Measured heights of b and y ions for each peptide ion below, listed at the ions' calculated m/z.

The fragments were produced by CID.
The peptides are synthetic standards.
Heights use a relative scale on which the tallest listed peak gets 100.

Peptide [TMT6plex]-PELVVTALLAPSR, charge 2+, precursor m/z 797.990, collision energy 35
359.204 -> 18 = y3
414.751 -> 2 = y8(2+)
430.241 -> 20 = y4
456.266 -> 95 = b2
543.325 -> 18 = y5
569.350 -> 86 = b3
570.361 -> 16 = y11(2+)
634.882 -> 2 = y12(2+)
656.409 -> 21 = y6
668.418 -> 100 = b4
727.446 -> 32 = y7
767.486 -> 69 = b5
828.494 -> 65 = y8
868.534 -> 27 = b6
927.562 -> 100 = y9
939.571 -> 44 = b7
1026.631 -> 94 = y10
1052.655 -> 67 = b8
1139.715 -> 89 = y11
1165.739 -> 43 = b9
1236.776 -> 31 = b10
1268.757 -> 15 = y12
1420.861 -> 16 = b12

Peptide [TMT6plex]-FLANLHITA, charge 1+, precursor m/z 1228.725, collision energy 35
377.239 -> 1 = b1
490.323 -> 4 = b2
561.360 -> 6 = b3
668.373 -> 1 = y6
675.403 -> 25 = b4
739.410 -> 2 = y7
788.487 -> 42 = b5
852.494 -> 3 = y8
925.546 -> 86 = b6
1038.630 -> 100 = b7
1139.677 -> 36 = b8

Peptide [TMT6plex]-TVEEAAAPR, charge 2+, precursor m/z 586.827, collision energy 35
175.119 -> 6 = y1
272.172 -> 14 = y2
331.218 -> 21 = b1
343.209 -> 8 = y3
414.246 -> 8 = y4
430.286 -> 17 = b2
485.283 -> 100 = y5
559.329 -> 49 = b3
614.326 -> 45 = y6
688.371 -> 77 = b4
743.368 -> 27 = y7
759.409 -> 24 = b5
830.446 -> 48 = b6
842.437 -> 39 = y8
901.483 -> 84 = b7
998.536 -> 10 = b8

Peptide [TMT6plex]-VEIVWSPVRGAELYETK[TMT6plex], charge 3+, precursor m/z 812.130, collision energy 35
329.239 -> 3 = b1
376.276 -> 7 = y1
458.281 -> 8 = b2
477.323 -> 9 = y2
571.365 -> 6 = b3
606.366 -> 4 = y3
648.387 -> 8 = b9(2+)
670.434 -> 8 = b4
697.896 -> 2 = y10(2+)
746.422 -> 7 = y11(2+)
769.429 -> 10 = y4
776.938 -> 100 = b12(2+)
789.938 -> 84 = y12(2+)
833.480 -> 3 = b13(2+)
856.513 -> 8 = b5
882.513 -> 12 = y5
915.012 -> 3 = b14(2+)
932.512 -> 13 = y14(2+)
943.545 -> 5 = b6
979.533 -> 10 = b15(2+)
989.054 -> 11 = y15(2+)
1011.556 -> 2 = y6
1030.057 -> 5 = b16(2+)
1053.575 -> 18 = y16(2+)
1082.593 -> 1 = y7
1139.615 -> 45 = y8

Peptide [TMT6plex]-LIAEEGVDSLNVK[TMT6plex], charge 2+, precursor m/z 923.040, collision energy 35
343.254 -> 25 = b1
376.276 -> 29 = y1
456.338 -> 33 = b2
475.344 -> 13 = y2
527.375 -> 21 = b3
589.387 -> 27 = y3
656.418 -> 42 = b4
702.471 -> 10 = y4
785.461 -> 49 = b5
789.503 -> 100 = y5
842.482 -> 26 = b6
904.530 -> 36 = y6
941.551 -> 24 = b7
1003.599 -> 9 = y7
1056.578 -> 88 = b8
1060.620 -> 52 = y8
1143.609 -> 13 = b9
1189.663 -> 36 = y9
1256.694 -> 9 = b10
1318.705 -> 24 = y10
1370.736 -> 15 = b11
1389.742 -> 50 = y11
1469.805 -> 30 = b12
1502.826 -> 32 = y12

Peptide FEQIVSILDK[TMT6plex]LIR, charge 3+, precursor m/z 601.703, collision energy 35
277.118 -> 11 = b2
288.203 -> 2 = y2
379.776 -> 4 = y4(2+)
401.287 -> 2 = y3
405.177 -> 14 = b3
437.290 -> 11 = y5(2+)
493.832 -> 15 = y6(2+)
518.261 -> 10 = b4
550.374 -> 16 = y7(2+)
593.890 -> 37 = y8(2+)
617.329 -> 5 = b5
643.424 -> 75 = y9(2+)
699.966 -> 52 = y10(2+)
701.911 -> 5 = b10(2+)
704.361 -> 2 = b6
758.545 -> 5 = y4
763.995 -> 100 = y11(2+)
814.995 -> 2 = b12(2+)
817.445 -> 1 = b7
828.516 -> 8 = y12(2+)
1045.556 -> 1 = b9

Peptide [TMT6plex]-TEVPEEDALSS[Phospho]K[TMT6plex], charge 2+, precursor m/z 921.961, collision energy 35
331.218 -> 10 = b1
376.276 -> 42 = y1
460.260 -> 62 = b2
529.752 -> 1 = y7(2+)
543.274 -> 5 = y2
559.329 -> 100 = b3
630.306 -> 8 = y3
642.800 -> 7 = y9(2+)
656.382 -> 3 = b4
692.334 -> 4 = y10(2+)
743.390 -> 6 = y4
756.855 -> 6 = y11(2+)
785.424 -> 22 = b5
814.427 -> 51 = y5
914.467 -> 4 = b6
929.454 -> 2 = y6
1029.494 -> 84 = b7
1058.497 -> 2 = y7
1100.531 -> 12 = b8
1187.539 -> 19 = y8
1213.615 -> 32 = b9
1284.592 -> 54 = y9
1300.647 -> 10 = b10
1383.661 -> 10 = y10
1467.645 -> 2 = b11
1512.703 -> 2 = y11